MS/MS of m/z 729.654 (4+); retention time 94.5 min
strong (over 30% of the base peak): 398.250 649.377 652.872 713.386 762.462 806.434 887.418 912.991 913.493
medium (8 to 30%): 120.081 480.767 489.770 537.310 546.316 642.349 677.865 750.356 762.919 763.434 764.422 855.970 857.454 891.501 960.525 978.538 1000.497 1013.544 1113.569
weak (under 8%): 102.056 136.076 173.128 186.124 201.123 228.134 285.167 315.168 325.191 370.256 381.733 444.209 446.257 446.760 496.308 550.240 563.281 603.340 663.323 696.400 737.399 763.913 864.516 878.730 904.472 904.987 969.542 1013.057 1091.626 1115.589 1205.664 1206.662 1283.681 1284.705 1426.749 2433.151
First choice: RQLPPGLESLNVSVAAGILLHSIC[+57.0215]SQR
Est. probability: 0.99
Modifications: carbamidomethylation on C24 | Monoisotopic mass: 2914.5811 Da | Protein match: rRNA methyltransferase 1, mitochondrial (MRM1, Q6IN84) | Location: 281-307 | Measured neutral mass: 2914.587 Da
Matched peaks:
immonium E 102.056
internal SL-CO 173.128
internal SL 201.123
internal LN 228.134
b2 285.167
internal SLN 315.168
b6++ 325.191
a3 370.256
b7++ 381.733
b3 398.250
y7++ 444.209
b8++ 446.257
b8++ M+1 446.760
b9-H2O++ 480.767
b9++ 489.770
b10-H2O++ 537.310
b10++ 546.316
y4 550.240
b11++ 603.340
y11++ 642.349
b6 649.377
b12++ 652.872
y5 663.323
y12++ 677.865
y13++ 713.386
b14-NH3++ 737.399
y6 750.356
b7 762.462
y14++ 762.919
y15++ 806.434
y16++ 855.970
y7 887.418
b8 891.501
y17-NH3++ 904.472
y17++ 912.991
y17++ M+1 913.493
b9-H2O 960.525
y18++ 969.542
b9 978.538
y8 1000.497
y19++ 1013.057
b10 1091.626
y9 1113.569
b11 1205.664
b11 M+1 1206.662
y11 1283.681

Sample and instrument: Species: Homo sapiens. Experimental condition: strain: Jurkat; extract: K-GG peptide immunoprecipitation; method: SILAC triple labelling (light/medium/heavy), basic reversed-phase fractionation; fraction: basic reversed-phase fraction 7. Proteins were proteolysed with trypsin. For these spectra the fragmentation method was HCD.